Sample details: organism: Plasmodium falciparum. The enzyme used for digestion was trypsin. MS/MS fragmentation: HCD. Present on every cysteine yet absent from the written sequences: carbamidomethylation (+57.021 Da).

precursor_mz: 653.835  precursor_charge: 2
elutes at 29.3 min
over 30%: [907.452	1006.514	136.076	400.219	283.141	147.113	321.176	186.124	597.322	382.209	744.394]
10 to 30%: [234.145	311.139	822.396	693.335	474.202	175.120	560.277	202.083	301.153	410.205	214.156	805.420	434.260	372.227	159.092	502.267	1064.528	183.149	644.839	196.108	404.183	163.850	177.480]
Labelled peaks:
mz,ion
147.113,y1
234.145,y2
321.176,y3
434.260,y4
597.322,y5
744.394,y6
907.452,y7
1006.514,y8
301.153,b3
400.219,b4
283.141,b3-H2O
382.209,b4-H2O
693.335,b6-NH3
644.839,precursor-H2O 2+
186.124,int. GK
311.139,int. YF
410.205,int. VYF
474.202,int. YFY
136.076,immonium Y
Interpretation: DGKVYFYLSSK
ID confidence: 0.99
PTMs: none | Elemental formula: C62H91N13O18 | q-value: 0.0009 | Order not fixed by the main ion series: D1-K3